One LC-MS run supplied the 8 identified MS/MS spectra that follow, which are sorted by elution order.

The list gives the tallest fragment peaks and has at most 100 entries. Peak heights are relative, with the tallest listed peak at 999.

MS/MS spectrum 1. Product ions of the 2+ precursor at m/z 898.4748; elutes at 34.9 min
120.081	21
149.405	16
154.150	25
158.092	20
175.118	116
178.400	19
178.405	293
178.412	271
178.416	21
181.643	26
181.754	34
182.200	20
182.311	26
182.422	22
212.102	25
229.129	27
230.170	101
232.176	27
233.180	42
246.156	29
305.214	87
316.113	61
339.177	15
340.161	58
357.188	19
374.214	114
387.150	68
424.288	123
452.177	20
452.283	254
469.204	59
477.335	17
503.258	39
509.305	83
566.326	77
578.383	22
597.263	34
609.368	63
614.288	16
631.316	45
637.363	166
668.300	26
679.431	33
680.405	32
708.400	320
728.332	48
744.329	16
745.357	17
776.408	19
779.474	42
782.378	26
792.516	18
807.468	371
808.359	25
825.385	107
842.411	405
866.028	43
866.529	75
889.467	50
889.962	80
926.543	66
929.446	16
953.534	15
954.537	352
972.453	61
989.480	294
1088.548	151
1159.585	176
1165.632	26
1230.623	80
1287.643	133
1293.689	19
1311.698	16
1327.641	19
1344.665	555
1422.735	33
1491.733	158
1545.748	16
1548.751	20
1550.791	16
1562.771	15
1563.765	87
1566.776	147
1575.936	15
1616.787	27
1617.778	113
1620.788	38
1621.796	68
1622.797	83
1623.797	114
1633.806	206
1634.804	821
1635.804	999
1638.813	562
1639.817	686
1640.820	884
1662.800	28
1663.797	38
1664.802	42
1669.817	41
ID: [+304.2071]-FGGAAVFPNQEQAR
Conf.: confident, 99%
Chemical formula: C74[13C]7H123N21[15N]2O23 | Error: +0.7 ppm | Protein's organism: Homo sapiens | Precursor neutral mass: 1794.935 Da
Assigned peaks: 120.081 immonium F | 158.092 y1-17 | 175.118 y1 | 229.129 y2-17 | 246.156 y2 | 305.214 intact tag | 340.161 internal PNQ | 357.188 y3-17 | 374.214 y3 | 424.288 a1 | 452.283 b1 | 469.204 internal PNQE | 503.258 y4 | 509.305 b2 | 566.326 b3 | 597.263 internal PNQEQ | 609.368 a4 | 614.288 y5-17 | 631.316 y5 | 637.363 b4 | 668.300 internal PNQEQA | 680.405 a5 | 708.400 b5 | 728.332 y6-17 | 745.357 y6 | 779.474 a6 | 807.468 b6 | 825.385 y7-17 | 842.411 y7 | 889.467 parent-18^2 | 889.962 parent-17^2 | 926.543 a7 | 954.537 b7 | 972.453 y8-17 | 989.480 y8 | 1088.548 y9 | 1159.585 y10 | 1165.632 b9 | 1230.623 y11 | 1287.643 y12 | 1293.689 b10 | 1327.641 y13-17 | 1344.665 y13 | 1422.735 b11 | 1550.791 b12

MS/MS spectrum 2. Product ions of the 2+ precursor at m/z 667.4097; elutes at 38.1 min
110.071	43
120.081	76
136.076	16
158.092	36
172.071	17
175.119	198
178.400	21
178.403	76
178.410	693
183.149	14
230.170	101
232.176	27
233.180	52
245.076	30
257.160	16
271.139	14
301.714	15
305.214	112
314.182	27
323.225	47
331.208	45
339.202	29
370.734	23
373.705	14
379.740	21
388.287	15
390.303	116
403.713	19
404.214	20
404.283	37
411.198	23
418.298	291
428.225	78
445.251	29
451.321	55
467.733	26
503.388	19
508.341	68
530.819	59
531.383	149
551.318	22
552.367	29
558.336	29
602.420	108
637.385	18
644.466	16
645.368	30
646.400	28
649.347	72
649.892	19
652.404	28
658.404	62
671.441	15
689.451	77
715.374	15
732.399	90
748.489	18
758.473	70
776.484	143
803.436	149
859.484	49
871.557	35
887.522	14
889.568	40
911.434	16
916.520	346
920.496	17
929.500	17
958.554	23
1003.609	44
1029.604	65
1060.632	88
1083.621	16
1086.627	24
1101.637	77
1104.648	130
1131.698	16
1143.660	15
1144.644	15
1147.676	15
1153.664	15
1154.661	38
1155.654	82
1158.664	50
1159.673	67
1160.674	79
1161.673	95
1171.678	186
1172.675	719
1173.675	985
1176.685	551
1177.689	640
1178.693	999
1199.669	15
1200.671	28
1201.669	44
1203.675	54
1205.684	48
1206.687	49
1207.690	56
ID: [+304.2071]-LLASSINGVR
Conf.: confident, 99%
Chemical formula: C52[13C]7H105N15[15N]2O17 | Error: -0.1 ppm | Protein's organism: Homo sapiens | Precursor neutral mass: 1332.805 Da
Assigned peaks: 158.092 y1-17 | 175.119 y1 | 257.160 y2-17 | 271.139 internal NGV | 305.214 intact tag | 314.182 y3-17 | 331.208 y3 | 390.303 a1 | 418.298 b1 | 428.225 y4-17 | 445.251 y4 | 503.388 a2 | 531.383 b2 | 558.336 y5 | 602.420 b3 | 645.368 y6 | 658.404 parent-18^2 | 671.441 b4-18 | 689.451 b4 | 715.374 y7-17 | 732.399 y7 | 748.489 a5 | 758.473 b5-18 | 776.484 b5 | 803.436 y8 | 871.557 b6-18 | 889.568 b6 | 916.520 y9 | 1003.609 b7 | 1060.632 b8

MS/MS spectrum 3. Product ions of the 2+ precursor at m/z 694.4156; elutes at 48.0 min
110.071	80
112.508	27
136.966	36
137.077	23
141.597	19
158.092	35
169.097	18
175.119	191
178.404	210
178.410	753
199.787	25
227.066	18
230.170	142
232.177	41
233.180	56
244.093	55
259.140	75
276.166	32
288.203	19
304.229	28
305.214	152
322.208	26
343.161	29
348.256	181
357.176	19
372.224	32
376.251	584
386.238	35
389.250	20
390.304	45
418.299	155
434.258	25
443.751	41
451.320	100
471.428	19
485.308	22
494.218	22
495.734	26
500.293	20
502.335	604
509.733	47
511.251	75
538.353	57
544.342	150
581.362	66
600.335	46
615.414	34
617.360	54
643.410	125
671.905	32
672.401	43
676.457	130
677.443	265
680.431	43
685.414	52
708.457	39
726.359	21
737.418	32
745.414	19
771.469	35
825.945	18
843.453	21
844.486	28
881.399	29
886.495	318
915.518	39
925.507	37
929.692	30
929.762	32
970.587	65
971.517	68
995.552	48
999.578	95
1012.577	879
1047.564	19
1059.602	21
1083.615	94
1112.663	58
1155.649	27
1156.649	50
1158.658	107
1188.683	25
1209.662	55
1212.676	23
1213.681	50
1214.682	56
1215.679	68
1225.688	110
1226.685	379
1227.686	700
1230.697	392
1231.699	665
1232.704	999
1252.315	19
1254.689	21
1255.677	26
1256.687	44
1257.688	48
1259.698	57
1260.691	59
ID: [+304.2071]-APAVQDLLTR
Conf.: confident, 99%
Chemical formula: C55[13C]7H107N15[15N]2O18 | Error: +0.8 ppm | Protein's organism: Homo sapiens | Precursor neutral mass: 1386.817 Da
Assigned peaks: 158.092 y1-17 | 175.119 y1 | 259.140 y2-17 | 276.166 y2 | 305.214 intact tag | 343.161 internal VQD | 348.256 a1 | 357.176 internal QDL | 372.224 y3-17 | 376.251 b1 | 389.250 y3 | 485.308 y4-17 | 502.335 y4 | 511.251 internal PAVQD | 544.342 b3 | 600.335 y5-17 | 615.414 a4 | 617.360 y5 | 643.410 b4 | 685.414 parent-18^2 | 745.414 y6 | 771.469 b5 | 844.486 y7 | 886.495 b6 | 915.518 y8 | 995.552 y9-17 | 999.578 b7 | 1012.577 y9 | 1112.663 b8

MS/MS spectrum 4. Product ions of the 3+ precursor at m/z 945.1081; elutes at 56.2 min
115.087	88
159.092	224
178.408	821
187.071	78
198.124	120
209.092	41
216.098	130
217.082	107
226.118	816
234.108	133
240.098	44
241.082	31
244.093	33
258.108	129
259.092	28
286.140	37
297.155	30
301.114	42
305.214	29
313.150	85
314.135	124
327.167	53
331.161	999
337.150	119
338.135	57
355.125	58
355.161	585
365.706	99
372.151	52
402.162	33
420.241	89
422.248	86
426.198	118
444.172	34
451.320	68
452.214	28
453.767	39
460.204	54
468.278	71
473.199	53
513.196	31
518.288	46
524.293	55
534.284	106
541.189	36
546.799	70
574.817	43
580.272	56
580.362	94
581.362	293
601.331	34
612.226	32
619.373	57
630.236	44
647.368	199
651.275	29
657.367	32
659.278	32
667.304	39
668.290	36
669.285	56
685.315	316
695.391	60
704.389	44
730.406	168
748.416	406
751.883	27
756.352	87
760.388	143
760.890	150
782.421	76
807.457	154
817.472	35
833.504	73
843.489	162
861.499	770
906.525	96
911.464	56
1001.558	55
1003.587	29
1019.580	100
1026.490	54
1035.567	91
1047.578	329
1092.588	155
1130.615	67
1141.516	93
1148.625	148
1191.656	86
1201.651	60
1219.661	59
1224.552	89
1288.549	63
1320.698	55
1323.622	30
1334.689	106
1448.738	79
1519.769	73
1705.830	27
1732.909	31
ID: [+304.2071]-DNLTLWTADNAGEEGGEAPQEPQS
Conf.: confident, 99%
Chemical formula: C113[13C]7H182N30[15N]2O47 | Error: +0.5 ppm | Protein's organism: Homo sapiens | Precursor neutral mass: 2832.302 Da
Assigned peaks: 159.092 immonium W | 187.071 internal AD | 198.124 internal PQ-28 | 216.098 y2-18 | 217.082 y2-17 | 226.118 internal PQ | 234.108 y2 | 240.098 internal QE-18 | 241.082 internal EE-18 | 244.093 internal EGG | 258.108 internal QE | 259.092 internal EE | 297.155 internal APQ | 301.114 internal ADN | 305.214 intact tag | 313.150 y3-18 | 314.135 y3-17 | 331.161 y3 | 337.150 internal PQE-18 | 355.161 internal PQE | 372.151 internal ADNA | 402.162 internal TADN | 420.241 b1 | 426.198 internal EAPQ | 452.214 internal PQEP | 460.204 y4 | 534.284 b2 | 580.272 internal PQEPQ | 619.373 a3 | 647.368 b3 | 667.304 y6-18 | 668.290 y6-17 | 685.315 y6 | 730.406 b4-18 | 748.416 b4 | 756.352 y7 | 833.504 a5 | 843.489 b5-18 | 861.499 b5 | 1019.580 a6 | 1047.578 b6 | 1130.615 b7-18 | 1148.625 b7 | 1201.651 b8-18 | 1219.661 b8 | 1334.689 b9 | 1448.738 b10 | 1519.769 b11 | 1705.830 b13

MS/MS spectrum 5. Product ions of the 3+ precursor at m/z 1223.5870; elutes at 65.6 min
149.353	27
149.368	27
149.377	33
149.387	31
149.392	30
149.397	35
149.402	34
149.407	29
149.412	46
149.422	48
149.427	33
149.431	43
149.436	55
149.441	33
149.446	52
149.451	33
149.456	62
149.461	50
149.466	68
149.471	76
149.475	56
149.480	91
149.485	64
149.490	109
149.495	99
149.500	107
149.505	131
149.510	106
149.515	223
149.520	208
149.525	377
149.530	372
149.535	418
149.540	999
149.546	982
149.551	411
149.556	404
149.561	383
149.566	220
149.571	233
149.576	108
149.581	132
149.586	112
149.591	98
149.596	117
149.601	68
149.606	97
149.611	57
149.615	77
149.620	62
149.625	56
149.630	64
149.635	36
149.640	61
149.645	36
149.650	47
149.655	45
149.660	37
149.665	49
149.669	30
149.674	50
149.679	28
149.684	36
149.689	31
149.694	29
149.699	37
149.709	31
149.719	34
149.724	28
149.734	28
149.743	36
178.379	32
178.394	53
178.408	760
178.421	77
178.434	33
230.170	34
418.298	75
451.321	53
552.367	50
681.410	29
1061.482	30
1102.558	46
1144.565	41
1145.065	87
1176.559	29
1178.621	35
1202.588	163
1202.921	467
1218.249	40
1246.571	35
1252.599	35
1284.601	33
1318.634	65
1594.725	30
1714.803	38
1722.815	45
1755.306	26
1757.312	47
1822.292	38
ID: [+304.2071]-LM[+15.9949]QQLQDLEEC[+57.0215]REELDTDEYEETK[+304.2071]
Conf.: probable, 90%
Chemical formula: C141[13C]14H248N34[15N]4O59S2 | Error: +0.7 ppm | Protein's organism: Homo sapiens | Precursor neutral mass: 3667.739 Da
Assigned peaks: 418.298 b1 | 451.321 y1 | 552.367 y2 | 681.410 y3 | 1102.558 y6 | 1246.571 y17^2 | 1318.634 y8

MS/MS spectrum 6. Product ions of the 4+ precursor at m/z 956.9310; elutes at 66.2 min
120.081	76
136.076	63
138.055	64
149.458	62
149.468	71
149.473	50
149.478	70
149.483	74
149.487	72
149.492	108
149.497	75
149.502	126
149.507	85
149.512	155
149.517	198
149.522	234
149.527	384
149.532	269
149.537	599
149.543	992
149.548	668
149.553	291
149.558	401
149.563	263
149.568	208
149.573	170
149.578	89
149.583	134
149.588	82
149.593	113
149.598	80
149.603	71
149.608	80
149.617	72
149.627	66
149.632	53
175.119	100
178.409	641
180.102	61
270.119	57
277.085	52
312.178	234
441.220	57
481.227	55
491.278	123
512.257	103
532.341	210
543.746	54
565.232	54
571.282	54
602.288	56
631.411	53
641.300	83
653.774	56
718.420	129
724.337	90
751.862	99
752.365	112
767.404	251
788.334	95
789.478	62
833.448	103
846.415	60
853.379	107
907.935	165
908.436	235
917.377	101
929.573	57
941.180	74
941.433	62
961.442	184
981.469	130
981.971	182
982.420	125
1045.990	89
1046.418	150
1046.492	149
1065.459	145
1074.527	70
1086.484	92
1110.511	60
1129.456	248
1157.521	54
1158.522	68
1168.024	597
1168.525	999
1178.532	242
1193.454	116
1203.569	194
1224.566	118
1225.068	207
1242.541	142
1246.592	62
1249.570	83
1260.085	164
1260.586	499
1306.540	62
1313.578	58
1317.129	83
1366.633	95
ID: [+304.2071]-GGLWDDDDAPRPSQFEEDLALM[+15.9949]EEM[+15.9949]EAEHR
Conf.: confident, 99%
Chemical formula: C155[13C]7H243N41[15N]2O60S2 | Error: +1.2 ppm | Protein's organism: Homo sapiens | Precursor neutral mass: 3823.695 Da
Assigned peaks: 120.081 immonium F | 175.119 y1 | 312.178 y2 | 441.220 y3 | 512.257 y4 | 532.341 b3 | 641.300 y5 | 653.774 y10^2 | 718.420 b4 | 724.337 y6-64 | 751.862 b11^2 | 752.365 b11^2 13C | 788.334 y6 | 833.448 b5 | 853.379 y7-64 | 907.935 b14^2 | 908.436 b14^2 13C | 917.377 y7 | 981.469 b15^2 | 981.971 b15^2 13C | 982.420 y8-64 | 1045.990 b16^2 | 1046.418 y8 | 1046.492 b16^2 13C | 1110.511 b17^2 | 1129.456 y9-64 | 1168.024 b18^2 | 1168.525 b18^2 13C | 1178.532 b8 | 1193.454 y9 | 1224.566 b19^2 | 1225.068 b19^2 13C | 1242.541 y10-64 | 1249.570 b9 | 1260.085 b20^2 | 1306.540 y10 | 1313.578 y11-64

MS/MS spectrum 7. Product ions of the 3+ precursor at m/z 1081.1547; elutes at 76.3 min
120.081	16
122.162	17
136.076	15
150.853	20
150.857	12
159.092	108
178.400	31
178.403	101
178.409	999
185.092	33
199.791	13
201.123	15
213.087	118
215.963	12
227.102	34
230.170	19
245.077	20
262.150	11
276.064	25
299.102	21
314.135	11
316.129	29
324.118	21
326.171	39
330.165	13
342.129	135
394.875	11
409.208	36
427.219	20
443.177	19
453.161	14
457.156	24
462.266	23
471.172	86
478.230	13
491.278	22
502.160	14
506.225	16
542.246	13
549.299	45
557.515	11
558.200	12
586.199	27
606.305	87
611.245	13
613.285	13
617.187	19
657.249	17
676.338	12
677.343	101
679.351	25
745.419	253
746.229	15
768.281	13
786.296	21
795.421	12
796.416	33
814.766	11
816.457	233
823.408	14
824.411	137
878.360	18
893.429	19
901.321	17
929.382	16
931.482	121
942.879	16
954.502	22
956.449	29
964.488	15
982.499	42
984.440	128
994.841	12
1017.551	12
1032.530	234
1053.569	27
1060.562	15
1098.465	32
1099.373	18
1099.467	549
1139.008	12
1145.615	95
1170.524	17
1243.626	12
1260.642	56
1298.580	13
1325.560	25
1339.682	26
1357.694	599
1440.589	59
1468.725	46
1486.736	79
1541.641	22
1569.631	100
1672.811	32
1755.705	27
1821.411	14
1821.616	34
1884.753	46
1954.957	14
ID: [+304.2071]-GEDAFC[+57.0215]DPEDEWEPDITDAPVSSLSR
Conf.: confident, 99%
Chemical formula: C132[13C]7H206N32[15N]2O53S | Error: +1.8 ppm | Protein's organism: Homo sapiens | Precursor neutral mass: 3240.442 Da
Assigned peaks: 120.081 immonium F | 159.092 immonium W | 185.092 internal DP-28 | 201.123 internal SL | 213.087 internal DP | 227.102 internal PE | 245.077 internal ED | 262.150 y2 | 276.064 internal C[+57.0215]D | 316.129 internal EW | 324.118 internal DPE-18 | 326.171 internal PDI | 330.165 internal DIT | 342.129 internal DPE | 427.219 internal PDIT | 457.156 internal DPED | 462.266 y4 | 471.172 internal PEDE | 491.278 b2 | 502.160 internal C[+57.0215]DPE | 542.246 internal PDITD | 549.299 y5 | 606.305 b3 | 613.285 internal PDITDA | 657.249 internal PEDEW | 677.343 b4 | 679.351 y13^2 | 745.419 y7 | 786.296 internal PEDEWE | 796.416 a5 | 816.457 y8 | 824.411 b5 | 931.482 y9 | 956.449 a6 | 984.440 b6 | 1032.530 y10 | 1099.467 b7 | 1145.615 y11 | 1243.626 y12-17 | 1260.642 y12 | 1325.560 b9 | 1339.682 y13-18 | 1357.694 y13 | 1440.589 b10 | 1468.725 y14-18 | 1486.736 y14 | 1541.641 a11 | 1569.631 b11 | 1672.811 y15 | 1755.705 b12 | 1884.753 b13

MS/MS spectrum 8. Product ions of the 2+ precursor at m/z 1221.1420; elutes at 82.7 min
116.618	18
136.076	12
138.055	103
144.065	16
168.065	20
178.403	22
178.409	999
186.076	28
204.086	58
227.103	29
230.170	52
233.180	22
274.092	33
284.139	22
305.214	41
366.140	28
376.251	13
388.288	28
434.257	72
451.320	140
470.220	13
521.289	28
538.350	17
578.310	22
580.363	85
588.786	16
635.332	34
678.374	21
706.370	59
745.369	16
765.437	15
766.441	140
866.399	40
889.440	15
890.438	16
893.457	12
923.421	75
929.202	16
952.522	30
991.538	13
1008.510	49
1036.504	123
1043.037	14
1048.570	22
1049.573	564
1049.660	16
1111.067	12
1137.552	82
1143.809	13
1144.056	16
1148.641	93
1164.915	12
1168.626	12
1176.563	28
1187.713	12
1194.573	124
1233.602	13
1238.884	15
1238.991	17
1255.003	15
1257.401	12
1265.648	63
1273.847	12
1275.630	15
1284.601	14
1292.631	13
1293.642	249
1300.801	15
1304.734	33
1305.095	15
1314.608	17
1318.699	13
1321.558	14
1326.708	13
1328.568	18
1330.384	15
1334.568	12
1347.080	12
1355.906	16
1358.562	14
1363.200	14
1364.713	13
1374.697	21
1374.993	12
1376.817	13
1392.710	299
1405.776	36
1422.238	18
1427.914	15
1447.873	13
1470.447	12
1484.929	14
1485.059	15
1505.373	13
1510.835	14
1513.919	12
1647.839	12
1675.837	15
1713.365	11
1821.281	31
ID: [+304.2071]-ESGGAC[+57.0215]GITGVVPWWEK[+304.2071]
Conf.: confident, 99%
Chemical formula: C98[13C]14H171N23[15N]4O31S | Error: -0.5 ppm | Protein's organism: Homo sapiens | Precursor neutral mass: 2440.269 Da
Assigned peaks: 284.139 internal PW | 305.214 intact tag | 434.257 b1 | 451.320 y1 | 470.220 internal PWW | 521.289 b2 | 578.310 b3 | 580.363 y2 | 635.332 b4 | 678.374 a5 | 706.370 b5 | 766.441 y3 | 866.399 b6 | 923.421 b7 | 952.522 y4 | 1008.510 a8 | 1036.504 b8 | 1049.573 y5 | 1137.552 b9 | 1148.641 y6 | 1176.563 b10-18 | 1194.573 b10 | 1265.648 a11 | 1275.630 b11-18 | 1293.642 b11 | 1304.734 y8 | 1364.713 a12 | 1374.697 b12-18 | 1392.710 b12 | 1405.776 y9 | 1647.839 a14 | 1675.837 b14

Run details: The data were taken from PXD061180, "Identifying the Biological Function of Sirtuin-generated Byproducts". The sample under study is from Homo sapiens. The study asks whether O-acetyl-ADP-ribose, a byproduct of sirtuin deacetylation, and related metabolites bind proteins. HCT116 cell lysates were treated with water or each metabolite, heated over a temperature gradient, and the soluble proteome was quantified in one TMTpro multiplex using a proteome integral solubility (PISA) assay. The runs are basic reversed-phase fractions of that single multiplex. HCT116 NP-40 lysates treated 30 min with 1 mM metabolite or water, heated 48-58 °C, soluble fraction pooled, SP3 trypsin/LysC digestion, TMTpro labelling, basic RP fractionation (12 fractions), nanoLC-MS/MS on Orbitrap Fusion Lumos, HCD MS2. Protease for the digest: trypsin. MS/MS on Orbitrap Fusion Lumos, fragmentation by HCD.